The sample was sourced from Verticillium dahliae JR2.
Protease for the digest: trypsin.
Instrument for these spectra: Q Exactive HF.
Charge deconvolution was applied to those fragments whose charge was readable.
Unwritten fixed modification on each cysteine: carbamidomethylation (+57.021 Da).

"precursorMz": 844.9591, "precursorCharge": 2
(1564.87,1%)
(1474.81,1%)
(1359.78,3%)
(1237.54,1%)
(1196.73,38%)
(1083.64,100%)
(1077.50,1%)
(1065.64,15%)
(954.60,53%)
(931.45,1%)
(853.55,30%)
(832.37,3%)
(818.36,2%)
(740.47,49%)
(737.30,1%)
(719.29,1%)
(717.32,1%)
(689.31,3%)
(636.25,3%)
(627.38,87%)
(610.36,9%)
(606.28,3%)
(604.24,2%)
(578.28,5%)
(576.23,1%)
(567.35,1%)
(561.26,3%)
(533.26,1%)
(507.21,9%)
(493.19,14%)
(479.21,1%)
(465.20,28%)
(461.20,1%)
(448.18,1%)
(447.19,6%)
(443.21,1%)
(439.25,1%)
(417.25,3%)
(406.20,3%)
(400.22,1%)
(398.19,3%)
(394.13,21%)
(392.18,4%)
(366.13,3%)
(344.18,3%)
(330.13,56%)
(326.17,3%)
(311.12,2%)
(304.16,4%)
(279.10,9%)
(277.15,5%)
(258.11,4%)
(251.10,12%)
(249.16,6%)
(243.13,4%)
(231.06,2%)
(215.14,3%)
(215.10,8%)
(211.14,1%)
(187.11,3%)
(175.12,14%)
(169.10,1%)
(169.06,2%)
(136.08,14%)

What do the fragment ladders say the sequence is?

The precursor m/z of 844.9591 at charge 2+ translates to a neutral mass of 1687.904 Da.

Reading the y ions from the C-terminus, with water plus a proton (19.018) as the start:
y1 175.12: +156.10 = R
y2 304.16: +129.04 = E
y3 417.25: +113.09 = L/I
y5 627.38: +210.13 = a gap consistent with L/I + P
y6 740.47: +113.09 = L/I
y7 853.55: +113.08 = L/I
y8 954.60: +101.05 = T
y9 1083.64: +129.04 = E
y10 1196.73: +113.09 = L/I
y12 1474.81: +278.08 = a gap consistent with D + Y, or M + M(+15.99)
Subtracting the last y ion from MH+: 214.10 = a gap consistent with D + V

In the b series, reading runs from the N-terminus and begins at a proton (1.007):
b2 215.10: +214.09 = a gap consistent with D + V
b3 330.13: +115.03 = D
b4 493.19: +163.06 = Y
b5 606.28: +113.09 = L/I

Combined: [gap 214.09]DYLETLL[gap 210.13]LER. These steps give only the mass of each gap. L is written for L/I.

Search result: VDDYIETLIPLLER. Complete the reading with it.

- VD: calculated 214.095, observed 214.09
- PL: calculated 210.137, observed 210.13
Calculated mass 1687.903 Da; observed 1687.904 Da.

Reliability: 0.99
Fragment assignments:
- 136.08: Imm-Y
- 175.12: y(1)
- 187.11: a(2)
- 211.14: internal IP
- 215.10: b(2)
- 215.14: internal TL
- 231.06: internal DD
- 243.13: internal IE
- 249.16: internal YI-CO
- 251.10: internal DY-CO
- 277.15: internal YI
- 279.10: internal DY
- 304.16: y(2)
- 326.17: internal IET-H2O
- 330.13: b(3)
- 344.18: internal IET
- 392.18: internal DYI
- 394.13: internal DDY
- 400.22: y(3)-NH3
- 406.20: internal YIE
- 417.25: y(3)
- 465.20: a(4)
- 493.19: b(4)
- 507.21: internal DDYI
- 578.28: a(5)
- 606.28: b(5)
- 610.36: y(5)-NH3
- 627.38: y(5)
- 740.47: y(6)
- 818.36: b(7)-H2O
- 853.55: y(7)
- 931.45: b(8)-H2O
- 954.60: y(8)
- 1065.64: y(9)-H2O
- 1083.64: y(9)
- 1196.73: y(10)
- 1474.81: y(12)